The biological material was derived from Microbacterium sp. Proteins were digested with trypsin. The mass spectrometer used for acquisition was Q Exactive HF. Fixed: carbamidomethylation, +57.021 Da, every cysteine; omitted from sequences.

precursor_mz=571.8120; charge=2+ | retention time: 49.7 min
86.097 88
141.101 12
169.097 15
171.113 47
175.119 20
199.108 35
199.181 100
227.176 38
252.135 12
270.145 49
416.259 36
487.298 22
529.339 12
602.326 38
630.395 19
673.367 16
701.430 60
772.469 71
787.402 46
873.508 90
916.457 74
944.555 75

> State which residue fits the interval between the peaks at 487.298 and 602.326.
Difference 115.028, in line with aspartate (D) (residue mass 115.027).

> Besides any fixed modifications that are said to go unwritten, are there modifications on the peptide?
No, nothing to report.

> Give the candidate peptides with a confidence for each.
LLENADAAGLR
Conf.: 99%

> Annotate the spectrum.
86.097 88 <imm L/I>
141.101 12 <none>
169.097 15 <none>
171.113 47 <internal GL>
175.119 20 <y1>
199.108 35 <none>
199.181 100 <a2>
227.176 38 <b2>
252.135 12 <none>
270.145 49 <none>
416.259 36 <y4>
487.298 22 <y5>
529.339 12 <none>
602.326 38 <y6>
630.395 19 <none>
673.367 16 <y7>
701.430 60 <none>
772.469 71 <none>
787.402 46 <y8>
873.508 90 <none>
916.457 74 <y9>
944.555 75 <none>
Looks chimeric with: TPATAATILQR [z=2] - b2 = 199.11; b3 = 270.15; y5 = 630.40; y6 = 701.43; y7 = 772.47; y9 = 944.56